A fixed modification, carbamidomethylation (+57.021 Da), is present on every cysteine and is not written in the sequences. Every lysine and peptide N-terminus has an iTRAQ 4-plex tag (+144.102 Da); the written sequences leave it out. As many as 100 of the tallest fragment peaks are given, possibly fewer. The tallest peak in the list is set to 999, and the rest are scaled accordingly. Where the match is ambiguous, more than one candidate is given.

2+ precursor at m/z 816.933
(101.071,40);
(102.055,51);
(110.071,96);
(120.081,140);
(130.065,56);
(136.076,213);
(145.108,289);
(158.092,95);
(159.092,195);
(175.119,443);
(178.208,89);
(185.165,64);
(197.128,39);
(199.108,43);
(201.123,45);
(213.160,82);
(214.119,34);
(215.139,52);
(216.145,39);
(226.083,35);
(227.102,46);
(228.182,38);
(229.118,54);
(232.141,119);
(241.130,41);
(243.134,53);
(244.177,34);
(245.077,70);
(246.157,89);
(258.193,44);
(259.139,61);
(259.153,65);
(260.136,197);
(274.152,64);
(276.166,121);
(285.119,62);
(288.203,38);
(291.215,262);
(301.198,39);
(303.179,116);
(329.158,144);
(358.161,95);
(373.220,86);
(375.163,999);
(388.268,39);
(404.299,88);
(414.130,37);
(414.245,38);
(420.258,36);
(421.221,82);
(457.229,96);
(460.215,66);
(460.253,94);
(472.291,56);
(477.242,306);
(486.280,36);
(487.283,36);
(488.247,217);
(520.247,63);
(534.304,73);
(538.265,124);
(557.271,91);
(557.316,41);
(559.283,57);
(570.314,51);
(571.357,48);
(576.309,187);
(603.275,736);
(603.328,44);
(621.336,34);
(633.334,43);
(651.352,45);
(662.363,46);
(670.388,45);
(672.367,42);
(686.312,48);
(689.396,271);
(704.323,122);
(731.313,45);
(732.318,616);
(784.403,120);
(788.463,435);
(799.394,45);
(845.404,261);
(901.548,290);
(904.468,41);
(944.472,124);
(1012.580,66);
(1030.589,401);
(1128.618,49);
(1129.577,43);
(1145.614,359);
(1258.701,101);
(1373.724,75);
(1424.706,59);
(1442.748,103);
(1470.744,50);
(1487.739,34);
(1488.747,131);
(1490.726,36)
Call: S[Formyl]DIDEIVLVGGSTR
Confidence in the match: probable
Modified residues: formylation on S1
Elemental formula: C66[13C]3H117N18[15N]O26
Protein match: Endoplasmic reticulum chaperone BiP (Hspa5, P20029)
Observed mass: 1631.851 Da
Peak labels: y1 at 175.119 | y2 at 276.166 | y5 at 477.242 | y6 at 576.309 | y7 at 689.396 | y8 at 788.463 | y9 at 901.548 | y10 at 1030.589 | y11 at 1145.614 | y12 at 1258.701 | y13 at 1373.724 | b1 at 260.136 | b2 at 375.163 | b3 at 488.247 | b4 at 603.275 | b5 at 732.318 | b6 at 845.404 | b7 at 944.472 | y1-NH3 at 158.092 | y2-NH3 at 259.139 | y5-NH3 at 460.215 | y6-NH3 at 559.283 | y7-NH3 at 672.367 | y10-H2O at 1012.580 | y12-NH3²⁺ at 621.336 | a1 at 232.141 | a3 at 460.253 | a5 at 704.323 | IV-CO internal at 185.165 | DI-CO internal at 201.123 | IV internal at 213.160 | VGG internal at 214.119 | EI-CO internal at 215.139 | DI internal at 229.118 | EI internal at 243.134 | DE internal at 245.077 | IDE internal at 358.161 | DEIV internal at 457.229 | Imm-E at 102.055 | cleaved tag at 145.108

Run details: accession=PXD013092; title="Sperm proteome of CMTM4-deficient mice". Material from Mus musculus was analysed. Pooled sperm proteins reduced with DTT, alkylated with iodoacetamide, trypsin digested overnight, iTRAQ labelled; analysed on a Q Exactive. Recorded for this sample: material: sperm; itraq mix: Cmtm4 knockout and wild type. Cleaved with trypsin. Tandem mass spectra were obtained on Q Exactive.